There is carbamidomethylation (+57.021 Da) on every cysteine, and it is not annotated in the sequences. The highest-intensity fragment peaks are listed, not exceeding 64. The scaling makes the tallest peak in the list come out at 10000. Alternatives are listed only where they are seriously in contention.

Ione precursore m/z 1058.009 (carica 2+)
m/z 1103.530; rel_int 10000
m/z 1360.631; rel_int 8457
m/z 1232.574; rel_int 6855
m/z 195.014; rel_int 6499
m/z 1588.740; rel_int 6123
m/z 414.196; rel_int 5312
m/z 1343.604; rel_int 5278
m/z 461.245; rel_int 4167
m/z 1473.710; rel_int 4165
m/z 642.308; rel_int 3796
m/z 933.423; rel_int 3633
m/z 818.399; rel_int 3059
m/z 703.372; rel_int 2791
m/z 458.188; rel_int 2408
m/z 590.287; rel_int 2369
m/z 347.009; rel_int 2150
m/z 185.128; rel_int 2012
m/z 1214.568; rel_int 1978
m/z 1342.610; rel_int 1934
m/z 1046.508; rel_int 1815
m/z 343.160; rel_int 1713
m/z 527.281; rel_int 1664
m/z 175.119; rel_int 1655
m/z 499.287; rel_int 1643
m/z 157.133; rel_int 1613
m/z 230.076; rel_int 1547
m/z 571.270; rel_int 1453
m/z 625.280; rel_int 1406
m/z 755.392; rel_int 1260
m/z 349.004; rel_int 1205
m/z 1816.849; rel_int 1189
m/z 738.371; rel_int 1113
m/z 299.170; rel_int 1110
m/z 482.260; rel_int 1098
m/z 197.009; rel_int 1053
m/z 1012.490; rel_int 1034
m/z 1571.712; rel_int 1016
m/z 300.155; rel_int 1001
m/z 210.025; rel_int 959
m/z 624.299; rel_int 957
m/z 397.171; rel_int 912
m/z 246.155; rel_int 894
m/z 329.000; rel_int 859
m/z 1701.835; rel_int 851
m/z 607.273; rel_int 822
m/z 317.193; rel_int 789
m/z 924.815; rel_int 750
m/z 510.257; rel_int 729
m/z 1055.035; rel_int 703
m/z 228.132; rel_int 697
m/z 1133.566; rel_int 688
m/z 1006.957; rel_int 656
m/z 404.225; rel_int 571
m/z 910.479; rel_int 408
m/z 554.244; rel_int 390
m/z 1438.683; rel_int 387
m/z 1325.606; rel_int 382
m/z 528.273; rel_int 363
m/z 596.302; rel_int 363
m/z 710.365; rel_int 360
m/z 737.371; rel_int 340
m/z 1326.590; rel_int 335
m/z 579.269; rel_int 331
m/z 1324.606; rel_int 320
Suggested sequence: ALNDLDIQEGLDDLEGSAAR 0.99
Molecular formula: C87H143N25O36
Protein match: Ribonucleoside-diphosphate reductase subunit beta (nrdB, Q9I4I2)
Location: 60-79
Observed mass: 2114.003 Da
Order not shown by the fragments: A1-L2
Annotation:
157.133 a2
175.119 y1
185.128 b2
228.132 int LN
230.076 int ND
246.155 y2
299.170 b3
300.155 int EGL
317.193 y3
343.160 int LND
397.171 b4-NH3
404.225 y4
414.196 b4
458.188 int NDLD
461.245 y5
499.287 a5
510.257 b5-NH3
527.281 b5
590.287 y6
624.299 b6-H2O
625.280 b6-NH3
642.308 b6
703.372 y7
738.371 b7-NH3
755.392 b7
818.399 y8
933.423 y9
1012.490 b9
1046.508 y10
1103.530 y11
1214.568 y12-H2O
1232.574 y12
1342.610 y13-H2O
1343.604 y13-NH3
1360.631 y13
1473.710 y14
1571.712 y15-NH3
1588.740 y15
1701.835 y16
1816.849 y17

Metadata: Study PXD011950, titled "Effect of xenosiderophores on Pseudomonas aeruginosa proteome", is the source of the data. The sample was taken from Pseudomonas aeruginosa PAO1. Sample details: strain: PAO1; material: cell lysate; medium: iron-starvation medium. Enzyme used for proteolysis: trypsin. Spectra were acquired on Q Exactive.